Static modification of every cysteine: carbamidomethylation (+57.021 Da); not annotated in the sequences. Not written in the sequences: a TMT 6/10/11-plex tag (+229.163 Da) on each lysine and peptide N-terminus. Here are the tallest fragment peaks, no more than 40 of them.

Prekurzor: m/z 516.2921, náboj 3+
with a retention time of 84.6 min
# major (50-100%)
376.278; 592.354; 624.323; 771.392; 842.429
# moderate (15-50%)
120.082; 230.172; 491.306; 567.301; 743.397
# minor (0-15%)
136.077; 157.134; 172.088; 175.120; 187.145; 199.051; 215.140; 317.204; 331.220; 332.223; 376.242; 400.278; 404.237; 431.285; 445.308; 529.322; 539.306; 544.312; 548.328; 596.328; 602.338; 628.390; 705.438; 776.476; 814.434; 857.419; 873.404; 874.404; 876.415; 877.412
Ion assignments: 376.278: y1 +K, 491.306: y2 +D, 592.354: y3 +T, 705.438: y4 +I, 776.476: y5 +A, 317.204: b1 +S, 404.237: b2 +S, 567.301: b3 +Y, 624.323: b4 +G, 771.392: b5 +F, 842.429: b6 +A, 376.242: a2, 539.306: a3, 596.328: a4, 743.397: a5, 814.434: a6, 187.145: int(IT-CO), 215.140: int(IT), 120.082: imm. F, 136.077: imm. Y, 230.172: whole tag
Candidate peptides:
- SSYGFAITDK (almost certain)
Formula: C65[13C]8H113N13[15N]2O21 | Error: +6.5 ppm | Stretches of unproven order: none

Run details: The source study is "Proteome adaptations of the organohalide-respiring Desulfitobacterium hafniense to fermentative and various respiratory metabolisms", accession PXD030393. Species of origin: Desulfitobacterium hafniense DCB-2. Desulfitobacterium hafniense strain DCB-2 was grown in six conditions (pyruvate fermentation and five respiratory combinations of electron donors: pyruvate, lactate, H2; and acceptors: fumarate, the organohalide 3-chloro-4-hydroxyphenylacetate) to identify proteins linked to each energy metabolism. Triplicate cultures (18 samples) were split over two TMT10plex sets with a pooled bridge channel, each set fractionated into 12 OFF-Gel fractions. Conditions of this sample: strain: DCB-2; material: cells; extract: OFF-Gel peptide fraction; fraction: 07. The sample was digested using trypsin. MS/MS on Orbitrap Fusion Lumos, fragmentation by HCD.